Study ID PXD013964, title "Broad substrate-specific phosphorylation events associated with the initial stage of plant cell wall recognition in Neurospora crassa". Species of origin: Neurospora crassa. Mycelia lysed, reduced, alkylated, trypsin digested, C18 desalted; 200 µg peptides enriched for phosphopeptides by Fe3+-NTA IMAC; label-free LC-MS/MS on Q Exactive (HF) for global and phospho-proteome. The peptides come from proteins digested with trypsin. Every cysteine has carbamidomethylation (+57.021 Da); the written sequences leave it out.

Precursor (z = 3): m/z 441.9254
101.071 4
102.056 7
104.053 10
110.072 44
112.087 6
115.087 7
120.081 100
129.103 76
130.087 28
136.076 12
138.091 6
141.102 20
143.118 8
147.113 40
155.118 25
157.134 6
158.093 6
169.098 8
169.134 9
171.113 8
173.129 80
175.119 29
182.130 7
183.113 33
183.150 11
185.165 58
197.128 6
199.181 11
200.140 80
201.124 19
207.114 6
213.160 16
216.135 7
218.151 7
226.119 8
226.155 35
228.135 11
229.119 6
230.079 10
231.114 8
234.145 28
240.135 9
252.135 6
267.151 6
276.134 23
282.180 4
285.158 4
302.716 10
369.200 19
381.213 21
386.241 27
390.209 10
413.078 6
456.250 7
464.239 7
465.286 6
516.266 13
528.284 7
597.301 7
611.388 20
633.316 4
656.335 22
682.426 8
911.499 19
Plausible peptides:
1. VLSIGGDAPKPAAK | 0.99
PTMs: none
Formula: C59H102N16O18
Mass error: -1.1 ppm
Share of listed intensity explained: 38%
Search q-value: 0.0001
Protein's organism: Neurospora crassa
Neutral mass: 1322.754 Da
Stretches of unproven order: V1-L2, S3-I4, G5-D7, P9-K10, P11-A12
Matched peaks:
y2-H2O: 200.140
y1-H2O: 129.103
a2: 185.165
y1: 147.113
y1-NH3: 130.087
y4: 386.241
y6: 611.388
y10: 911.499
y2-NH3: 201.124
b2: 213.160
IGG internal: 228.135
GGD internal: 230.079
PAA internal: 240.135
y7: 682.426
y10(2+): 456.250
y2: 218.151
PKPAA internal: 465.286
b3-H2O: 282.180